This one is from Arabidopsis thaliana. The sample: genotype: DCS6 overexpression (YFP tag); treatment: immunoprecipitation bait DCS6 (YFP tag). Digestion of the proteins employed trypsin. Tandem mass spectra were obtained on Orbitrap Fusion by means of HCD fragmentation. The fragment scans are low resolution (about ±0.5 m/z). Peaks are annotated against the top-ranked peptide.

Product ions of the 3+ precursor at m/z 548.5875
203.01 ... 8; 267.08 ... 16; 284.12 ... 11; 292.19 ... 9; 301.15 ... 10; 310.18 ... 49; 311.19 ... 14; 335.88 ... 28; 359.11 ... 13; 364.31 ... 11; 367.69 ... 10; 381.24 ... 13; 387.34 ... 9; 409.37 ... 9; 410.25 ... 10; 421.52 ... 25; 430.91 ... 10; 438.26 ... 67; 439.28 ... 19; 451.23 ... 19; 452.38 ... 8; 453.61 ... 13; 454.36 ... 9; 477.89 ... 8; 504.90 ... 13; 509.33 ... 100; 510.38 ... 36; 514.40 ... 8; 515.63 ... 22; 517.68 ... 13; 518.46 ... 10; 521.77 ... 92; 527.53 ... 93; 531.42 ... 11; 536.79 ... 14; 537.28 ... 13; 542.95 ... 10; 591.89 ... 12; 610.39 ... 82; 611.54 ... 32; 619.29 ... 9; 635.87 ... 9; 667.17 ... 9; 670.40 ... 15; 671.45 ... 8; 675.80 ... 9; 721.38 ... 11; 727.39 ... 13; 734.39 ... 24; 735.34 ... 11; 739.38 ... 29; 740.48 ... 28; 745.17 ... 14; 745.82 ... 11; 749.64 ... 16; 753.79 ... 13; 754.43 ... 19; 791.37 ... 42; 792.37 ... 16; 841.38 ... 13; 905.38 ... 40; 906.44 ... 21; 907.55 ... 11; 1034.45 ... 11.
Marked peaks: 310.18 y2, 381.24 y3, 438.26 y4, 509.33 y5, 610.39 y6, 739.38 y7, 675.80 y13++, 451.23 b3, 619.29 b5, 734.39 b6, 367.69 b6++, 791.37 b7, 905.38 b8, 1034.45 b9, 517.68 b9++, 749.64 b14++, 292.19 y2-H2O, 387.34 b7-H2O++, 267.08 a2, 542.95 p-H2O+++, 439.28 y4 iso1, 452.38 b3 iso1, 510.38 y5 iso1, 611.54 y6 iso1, 735.34 b6 iso1, 792.37 b7 iso1, 906.44 b8 iso1
Suggested sequence: M(+15.99)FRPADGNETAGAYK - confident, 99%
Theoretical neutral mass: 1642.7410 Da
Precursor mass error: -0.2 ppm
Explained intensity: 53%
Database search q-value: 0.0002
Precursor neutral mass: 1642.741 Da
Specificity: one end was not made by the enzyme
Order taken from the database: M1-F2, P4-A5